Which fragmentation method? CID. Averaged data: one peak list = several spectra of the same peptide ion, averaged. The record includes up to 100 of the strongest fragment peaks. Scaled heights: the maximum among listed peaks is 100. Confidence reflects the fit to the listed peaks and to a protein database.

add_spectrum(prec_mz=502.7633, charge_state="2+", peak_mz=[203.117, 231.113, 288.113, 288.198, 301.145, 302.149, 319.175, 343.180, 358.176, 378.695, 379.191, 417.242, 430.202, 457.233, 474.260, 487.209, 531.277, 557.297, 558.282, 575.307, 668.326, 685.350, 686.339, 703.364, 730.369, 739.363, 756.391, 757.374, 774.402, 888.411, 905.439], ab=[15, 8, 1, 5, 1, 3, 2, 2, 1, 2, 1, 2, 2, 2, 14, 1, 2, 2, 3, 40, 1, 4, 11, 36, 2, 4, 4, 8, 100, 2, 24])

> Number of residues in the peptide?
Residues: 9.

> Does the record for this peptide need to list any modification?
No, there is none to report.

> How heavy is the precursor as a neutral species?
Applying (m/z − 1.00728) × 2 yields 1003.512 Da.

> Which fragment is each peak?
y2 at 288.198; y3 at 417.242; y4 at 474.260; y5 at 575.307; y6 at 703.364; y7 at 774.402; y8 at 905.439; b2 at 231.113; b3 at 302.149; b4 at 430.202; y4-NH3 at 457.233; y5-H2O at 557.297; y5-NH3 at 558.282; y6-H2O at 685.350; y6-NH3 at 686.339; y6-H2O^2+ at 343.180; y7-H2O at 756.391; y7-NH3 at 757.374; y7-H2O^2+ at 378.695; y7-NH3^2+ at 379.191; y8-NH3 at 888.411; a2 at 203.117; internal TGE at 288.113; internal AQT at 301.145

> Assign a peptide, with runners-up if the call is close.
VMAQTGEIR
Reliability: 99%
Alternatives: n/a